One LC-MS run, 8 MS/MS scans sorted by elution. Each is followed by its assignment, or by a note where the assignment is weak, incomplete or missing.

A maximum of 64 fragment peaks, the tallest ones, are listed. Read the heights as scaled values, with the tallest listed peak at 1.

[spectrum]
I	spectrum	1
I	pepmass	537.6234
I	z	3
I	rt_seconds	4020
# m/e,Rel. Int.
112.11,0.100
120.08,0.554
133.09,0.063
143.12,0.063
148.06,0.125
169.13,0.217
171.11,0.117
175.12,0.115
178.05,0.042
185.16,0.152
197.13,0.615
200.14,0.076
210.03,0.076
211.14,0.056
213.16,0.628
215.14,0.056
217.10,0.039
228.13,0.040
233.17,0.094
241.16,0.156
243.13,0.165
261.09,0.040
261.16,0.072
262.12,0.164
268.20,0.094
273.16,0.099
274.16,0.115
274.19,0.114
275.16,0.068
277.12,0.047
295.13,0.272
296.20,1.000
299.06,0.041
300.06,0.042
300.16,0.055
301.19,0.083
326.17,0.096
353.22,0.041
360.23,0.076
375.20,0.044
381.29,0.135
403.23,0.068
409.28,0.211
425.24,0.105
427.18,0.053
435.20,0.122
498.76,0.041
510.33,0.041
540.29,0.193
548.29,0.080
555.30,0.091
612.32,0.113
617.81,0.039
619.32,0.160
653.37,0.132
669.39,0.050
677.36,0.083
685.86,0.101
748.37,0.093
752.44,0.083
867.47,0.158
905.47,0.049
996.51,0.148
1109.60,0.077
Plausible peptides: {"(+26.02)-TLFNLEDVLHEVR": "70%"}
Annotation: 213.16 is a2, 120.08 is F immonium, 540.29 is y4, 867.47 is y7, 241.16 is b2, 996.51 is y8, 653.37 is y5, 175.12 is y1, 274.19 is y2, 612.32 is y10(2+), 685.86 is y11(2+), 555.30 is y9(2+), 752.44 is y6, 1109.60 is y9, 360.23 is a3, 403.23 is y3, 375.20 is int(LFN), 498.76 is y8(2+)

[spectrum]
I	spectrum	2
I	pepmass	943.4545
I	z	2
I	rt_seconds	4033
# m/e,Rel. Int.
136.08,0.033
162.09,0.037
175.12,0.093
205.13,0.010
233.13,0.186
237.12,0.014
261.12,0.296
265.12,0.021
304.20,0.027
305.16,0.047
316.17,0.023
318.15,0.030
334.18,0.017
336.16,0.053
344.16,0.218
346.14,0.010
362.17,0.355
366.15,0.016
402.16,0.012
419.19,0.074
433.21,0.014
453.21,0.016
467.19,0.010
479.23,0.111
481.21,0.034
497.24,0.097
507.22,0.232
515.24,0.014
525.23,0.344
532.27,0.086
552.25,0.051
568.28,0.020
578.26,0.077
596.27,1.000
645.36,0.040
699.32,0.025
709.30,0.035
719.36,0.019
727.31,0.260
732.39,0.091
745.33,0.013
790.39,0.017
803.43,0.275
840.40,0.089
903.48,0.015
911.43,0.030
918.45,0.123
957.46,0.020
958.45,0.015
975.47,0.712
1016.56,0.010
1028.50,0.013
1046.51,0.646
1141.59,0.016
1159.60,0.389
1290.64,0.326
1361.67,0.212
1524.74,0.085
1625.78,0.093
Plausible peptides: {"(+26.02)-YATYAMLAGDASILDER": "90%"}
Annotation: 596.27 is b5, 975.47 is y9, 1046.51 is y10, 1159.60 is y11, 362.17 is b3, 525.23 is b4, 1290.64 is y12, 261.12 is b2, 803.43 is y7, 727.31 is b6, 507.22 is b4-18, 344.16 is b3-18, 1361.67 is y13, 233.13 is a2, 918.45 is y8, 479.23 is int(YAML), 497.24 is a4, 1625.78 is y15, 175.12 is y1, 732.39 is y6, 840.40 is b7, 532.27 is y4, 1524.74 is y14, 578.26 is b5-18, 419.19 is y3, 336.16 is int(ATY), 645.36 is y5, 162.09 is a1, 709.30 is b6-18, 136.08 is Y immonium, 911.43 is b8, 318.15 is int(ATY-18), 699.32 is a6, 316.17 is int(AML), 265.12 is int(TY), 568.28 is a5, 957.46 is y9-18, 334.18 is a3, 366.15 is int(YAM), 1141.59 is y11-18, 958.45 is y9-17, 515.24 is y4-17, 237.12 is int(TY-28), 1028.50 is y10-18, 402.16 is y3-17, 467.19 is int(TYAM)

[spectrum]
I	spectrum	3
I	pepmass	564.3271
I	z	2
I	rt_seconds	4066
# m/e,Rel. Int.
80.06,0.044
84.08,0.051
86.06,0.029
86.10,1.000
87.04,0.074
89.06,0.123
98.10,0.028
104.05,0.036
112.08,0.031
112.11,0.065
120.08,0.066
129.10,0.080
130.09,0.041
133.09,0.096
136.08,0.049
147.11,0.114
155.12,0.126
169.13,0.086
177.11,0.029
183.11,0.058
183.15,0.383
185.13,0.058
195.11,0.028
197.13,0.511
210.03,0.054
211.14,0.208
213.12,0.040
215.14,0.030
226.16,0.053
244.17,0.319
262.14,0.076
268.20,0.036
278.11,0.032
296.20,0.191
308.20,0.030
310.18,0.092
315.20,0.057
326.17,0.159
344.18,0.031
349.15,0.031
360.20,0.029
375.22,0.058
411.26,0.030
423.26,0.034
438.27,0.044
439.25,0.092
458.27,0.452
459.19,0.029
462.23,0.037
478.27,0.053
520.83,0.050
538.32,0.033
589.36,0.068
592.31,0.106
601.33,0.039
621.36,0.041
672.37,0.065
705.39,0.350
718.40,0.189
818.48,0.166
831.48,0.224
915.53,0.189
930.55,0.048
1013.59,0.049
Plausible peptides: {"(+27.99)-ALPLLNYAPK": "85%"}
Annotation: 86.10 is L/I immonium, 458.27 is y8(2+), 183.15 is int(LP-28), 705.39 is y6, 244.17 is y2, 211.14 is int(LP), 915.53 is y8, 818.48 is y7, 147.11 is y1, 592.31 is y5, 310.18 is b3, 129.10 is y1-18, 672.37 is int(PLLNYA), 185.13 is a2, 315.20 is y3, 478.27 is y4, 226.16 is y2-18, 84.08 is K-17 immonium, 136.08 is Y immonium, 438.27 is int(PLLN), 130.09 is y1-17, 213.12 is b2, 601.33 is int(PLLNY), 462.23 is int(LNYA), 423.26 is b4, 278.11 is int(NY), 349.15 is int(NYA), 195.11 is b2-18

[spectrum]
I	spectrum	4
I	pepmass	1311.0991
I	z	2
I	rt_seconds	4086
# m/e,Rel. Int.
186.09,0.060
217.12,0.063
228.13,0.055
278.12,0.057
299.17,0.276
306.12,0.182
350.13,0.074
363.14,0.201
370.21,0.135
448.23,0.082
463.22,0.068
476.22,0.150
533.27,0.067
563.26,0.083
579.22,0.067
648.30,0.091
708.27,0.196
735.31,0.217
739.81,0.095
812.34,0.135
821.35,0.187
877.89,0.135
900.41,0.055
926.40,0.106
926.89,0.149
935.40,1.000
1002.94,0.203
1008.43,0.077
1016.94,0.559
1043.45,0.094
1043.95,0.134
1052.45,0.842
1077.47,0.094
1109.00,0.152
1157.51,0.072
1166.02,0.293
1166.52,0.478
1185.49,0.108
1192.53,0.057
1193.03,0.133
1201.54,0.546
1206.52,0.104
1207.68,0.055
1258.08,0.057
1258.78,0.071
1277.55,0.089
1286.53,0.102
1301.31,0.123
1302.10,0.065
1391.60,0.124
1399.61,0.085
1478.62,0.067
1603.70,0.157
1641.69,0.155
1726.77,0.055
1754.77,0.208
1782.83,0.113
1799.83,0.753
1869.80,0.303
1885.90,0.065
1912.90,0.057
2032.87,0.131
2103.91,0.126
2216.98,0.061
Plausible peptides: {"DMAGGFEIPVGFLTGC(+57.02)NDQAEYTK at M+1": "90%"}
Annotation: 1799.83 is y16, 708.27 is b7, 821.35 is b8, 1603.70 is y14, 1185.49 is y10, 1286.53 is y11, 1399.61 is y12, 579.22 is b6, 1912.90 is y17, 900.41 is y16(2+)

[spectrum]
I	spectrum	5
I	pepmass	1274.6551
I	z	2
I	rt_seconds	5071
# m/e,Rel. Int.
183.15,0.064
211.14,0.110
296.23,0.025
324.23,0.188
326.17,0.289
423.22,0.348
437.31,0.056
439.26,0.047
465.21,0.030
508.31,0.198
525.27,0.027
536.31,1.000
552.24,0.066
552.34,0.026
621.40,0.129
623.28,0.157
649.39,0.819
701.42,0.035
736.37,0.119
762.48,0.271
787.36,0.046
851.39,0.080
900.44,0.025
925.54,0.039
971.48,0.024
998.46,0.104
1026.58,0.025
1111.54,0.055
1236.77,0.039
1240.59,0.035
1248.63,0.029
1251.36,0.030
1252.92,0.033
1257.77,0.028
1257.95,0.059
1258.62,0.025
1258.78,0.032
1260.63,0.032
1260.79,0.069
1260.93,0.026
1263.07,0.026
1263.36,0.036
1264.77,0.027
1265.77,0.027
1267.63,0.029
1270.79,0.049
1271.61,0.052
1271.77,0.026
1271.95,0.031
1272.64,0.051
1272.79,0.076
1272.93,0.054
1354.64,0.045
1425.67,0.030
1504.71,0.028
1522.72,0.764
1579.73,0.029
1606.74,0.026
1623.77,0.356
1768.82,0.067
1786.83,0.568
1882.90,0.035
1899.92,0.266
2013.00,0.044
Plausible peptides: {"(+26.02)-LADPLLIYTPANEIFDIASC(+57.02)SAK": "90%"}
Annotation: 536.31 is b5, 649.39 is b6, 1522.72 is y14, 1786.83 is y16, 1623.77 is y15, 423.22 is b4, 326.17 is b3, 762.48 is b7, 1899.92 is y17, 508.31 is a5, 324.23 is int(PLL), 623.28 is y6, 621.40 is a6, 736.37 is y7, 211.14 is b2, 998.46 is y9, 851.39 is y8, 1768.82 is y16-18, 552.24 is y5, 183.15 is a2, 437.31 is int(PLLI), 1111.54 is y10, 439.26 is int(DPLL), 1354.64 is y12, 2013.00 is y18, 925.54 is b8, 701.42 is int(PLLIYT), 1882.90 is y17-17, 1240.59 is y11, 465.21 is y4, 1425.67 is y13, 1504.71 is y14-18, 525.27 is int(PANEI), 1606.74 is y15-17, 1026.58 is b9

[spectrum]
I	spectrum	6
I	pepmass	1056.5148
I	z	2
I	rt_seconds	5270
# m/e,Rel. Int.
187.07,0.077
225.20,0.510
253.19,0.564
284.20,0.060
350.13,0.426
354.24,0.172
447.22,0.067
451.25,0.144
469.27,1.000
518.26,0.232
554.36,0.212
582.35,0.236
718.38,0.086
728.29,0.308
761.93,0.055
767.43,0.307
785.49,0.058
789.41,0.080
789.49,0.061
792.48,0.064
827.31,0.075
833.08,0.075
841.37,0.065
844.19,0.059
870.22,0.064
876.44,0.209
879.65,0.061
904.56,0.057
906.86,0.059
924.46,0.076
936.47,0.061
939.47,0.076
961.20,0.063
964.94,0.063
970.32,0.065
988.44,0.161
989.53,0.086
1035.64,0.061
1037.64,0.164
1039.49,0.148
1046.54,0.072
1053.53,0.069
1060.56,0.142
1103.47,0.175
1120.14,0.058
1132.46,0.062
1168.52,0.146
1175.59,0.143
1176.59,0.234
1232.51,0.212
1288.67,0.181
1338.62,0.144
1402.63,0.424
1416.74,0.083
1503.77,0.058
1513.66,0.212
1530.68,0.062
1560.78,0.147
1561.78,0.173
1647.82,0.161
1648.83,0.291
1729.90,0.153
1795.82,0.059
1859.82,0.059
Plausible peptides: {"(+26.02)-ILTDIQGIEDFLGDM(+15.99)DFK": "90%"}
Annotation: 469.27 is b4, 253.19 is b2, 225.20 is a2, 1402.63 is y12, 728.29 is y6, 767.43 is b7, 582.35 is b5, 1232.51 is y10, 554.36 is a5, 1513.66 is y13-17, 1103.47 is y9, 354.24 is b3, 988.44 is y8, 1168.52 is y10-64, 451.25 is b4-18, 1338.62 is y12-64, 841.37 is y7, 1530.68 is y13, 1859.82 is y16

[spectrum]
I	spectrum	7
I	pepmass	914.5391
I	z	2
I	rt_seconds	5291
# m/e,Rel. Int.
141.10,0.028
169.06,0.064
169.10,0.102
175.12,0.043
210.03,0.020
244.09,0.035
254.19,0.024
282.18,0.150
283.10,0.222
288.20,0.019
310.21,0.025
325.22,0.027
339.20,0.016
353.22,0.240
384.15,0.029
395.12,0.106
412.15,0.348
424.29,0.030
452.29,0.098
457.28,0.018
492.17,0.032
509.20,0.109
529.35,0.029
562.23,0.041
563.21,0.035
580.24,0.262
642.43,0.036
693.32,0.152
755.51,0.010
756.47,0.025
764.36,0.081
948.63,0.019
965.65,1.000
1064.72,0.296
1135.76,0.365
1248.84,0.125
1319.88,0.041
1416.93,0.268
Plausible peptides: {"AN(-17.03)NEPALAVPLLLQIIR": "65%", "ANN(-17.03)EPALAVPLLLQIIR": "10%"}
The doubt is over which residue is modified.
Annotation, assuming the first: 965.65 is y8, 1135.76 is y10, 412.15 is b4, 1064.72 is y9, 1416.93 is y13, 580.24 is b6, 353.22 is int(PALA), 283.10 is b3, 693.32 is b7, 282.18 is int(PAL), 1248.84 is y11, 509.20 is b5, 395.12 is b4-17, 169.10 is int(PA), 452.29 is int(PALAV), 764.36 is b8, 169.06 is b2, 175.12 is y1, 562.23 is b6-18, 1319.88 is y12, 642.43 is y5, 244.09 is int(NE), 563.21 is b6-17, 492.17 is b5-17, 384.15 is a4, 529.35 is y4, 141.10 is int(PA-28), 310.21 is int(VPL), 288.20 is y2, 948.63 is y8-17, 755.51 is y6

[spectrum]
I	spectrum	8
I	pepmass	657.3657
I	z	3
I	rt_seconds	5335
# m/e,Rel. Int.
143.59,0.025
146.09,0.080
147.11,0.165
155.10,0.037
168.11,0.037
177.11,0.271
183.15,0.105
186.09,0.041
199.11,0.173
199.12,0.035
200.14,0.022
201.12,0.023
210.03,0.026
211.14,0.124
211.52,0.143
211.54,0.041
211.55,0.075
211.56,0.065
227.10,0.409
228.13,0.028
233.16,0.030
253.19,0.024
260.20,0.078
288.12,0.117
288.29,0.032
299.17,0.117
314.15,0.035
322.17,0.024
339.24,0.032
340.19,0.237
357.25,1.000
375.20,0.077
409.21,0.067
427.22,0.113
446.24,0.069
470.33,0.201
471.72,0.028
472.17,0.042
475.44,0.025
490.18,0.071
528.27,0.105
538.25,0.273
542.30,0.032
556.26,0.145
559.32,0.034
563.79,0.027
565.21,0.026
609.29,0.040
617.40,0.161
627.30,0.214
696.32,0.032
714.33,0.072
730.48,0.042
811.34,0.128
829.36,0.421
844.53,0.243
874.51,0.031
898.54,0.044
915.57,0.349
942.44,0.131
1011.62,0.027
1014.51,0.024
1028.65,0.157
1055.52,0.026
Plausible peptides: {"(+26.02)-EALSEASDIIANLFIPLK": "90%"}
Annotation: 357.25 is y3, 829.36 is b8, 227.10 is b2, 915.57 is y8, 538.25 is b5-18, 844.53 is y7, 340.19 is b3, 627.30 is b6, 470.33 is y4, 199.11 is a2, 147.11 is y1, 617.40 is y5, 1028.65 is y9, 556.26 is b5, 942.44 is b9, 811.34 is b8-18, 211.14 is int(IP), 299.17 is int(IAN), 288.12 is int(SEA), 427.22 is b4, 183.15 is int(IP-28), 528.27 is a5, 260.20 is y2, 375.20 is int(NLF), 714.33 is b7, 446.24 is int(ANLF), 409.21 is b4-18, 898.54 is y8-17, 730.48 is y6, 186.09 is int(AN), 609.29 is b6-18, 339.24 is y3-18, 696.32 is b7-18, 228.13 is int(NL), 1011.62 is y9-17, 1055.52 is b10, 322.17 is b3-18, 201.12 is int(LS), 200.14 is int(NL-28)

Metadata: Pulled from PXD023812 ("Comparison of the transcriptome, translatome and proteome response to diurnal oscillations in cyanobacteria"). Species: Synechocystis sp. PCC 6803 substr. GT-I. Sample conditions: strain: PCC 6803 substrain GT-I; material: cells; medium: BG-11; setting: turbidostat photobioreactor, artificial day-night light regime, 7% CO2. Enzyme: trypsin. The spectra come from Q Exactive HF, and fragmentation was by HCD.